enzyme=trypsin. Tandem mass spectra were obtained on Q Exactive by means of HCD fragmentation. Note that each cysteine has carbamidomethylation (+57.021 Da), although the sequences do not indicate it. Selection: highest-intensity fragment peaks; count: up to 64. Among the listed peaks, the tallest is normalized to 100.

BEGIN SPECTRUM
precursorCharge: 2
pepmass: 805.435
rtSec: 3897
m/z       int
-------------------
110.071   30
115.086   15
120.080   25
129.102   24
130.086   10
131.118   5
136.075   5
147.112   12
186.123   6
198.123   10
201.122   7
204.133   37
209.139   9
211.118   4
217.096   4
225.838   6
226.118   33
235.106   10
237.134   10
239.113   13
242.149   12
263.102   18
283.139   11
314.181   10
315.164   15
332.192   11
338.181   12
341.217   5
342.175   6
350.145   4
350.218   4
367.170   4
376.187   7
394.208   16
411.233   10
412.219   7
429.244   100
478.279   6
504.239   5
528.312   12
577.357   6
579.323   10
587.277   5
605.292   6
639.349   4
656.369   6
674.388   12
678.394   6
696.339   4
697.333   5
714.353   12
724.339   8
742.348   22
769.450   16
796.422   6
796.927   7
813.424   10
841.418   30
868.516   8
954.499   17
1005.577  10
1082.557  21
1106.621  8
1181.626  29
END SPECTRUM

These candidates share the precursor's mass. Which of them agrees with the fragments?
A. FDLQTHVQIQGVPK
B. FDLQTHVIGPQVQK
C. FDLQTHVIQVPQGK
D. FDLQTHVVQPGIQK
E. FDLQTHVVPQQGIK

Best fit: C
Looking at matched b and y ions, we get 14 for A, 14 for B, 20 for C, 12 for D and 12 for E.

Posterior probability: 99%
Marked peaks:
147.112  y1
204.133  y2
332.192  y3
429.244  y4
528.312  y5
656.369  y6
769.450  y7
868.516  y8
1005.577  y9
1106.621  y10
674.388  y12++
263.102  b2
376.187  b3
504.239  b4
605.292  b5
742.348  b6
841.418  b7
954.499  b8
1082.557  b9
1181.626  b10
129.102  y1-H2O
130.086  y1-NH3
186.123  y2-H2O
314.181  y3-H2O
315.164  y3-NH3
411.233  y4-H2O
412.219  y4-NH3
639.349  y6-NH3
587.277  b5-H2O
724.339  b6-H2O
235.106  a2
714.353  a6
813.424  a7
796.927  parent-NH3++
198.123  int PQ-CO
209.139  int HV-CO
211.118  int TH-CO
226.118  int PQ
237.134  int HV
239.113  int TH
242.149  int LQ
283.139  int PQG
338.181  int THV
341.217  int VIQ
350.218  int HVI
367.170  int QTH
478.279  int HVIQ
110.071  imm. H
120.080  imm. F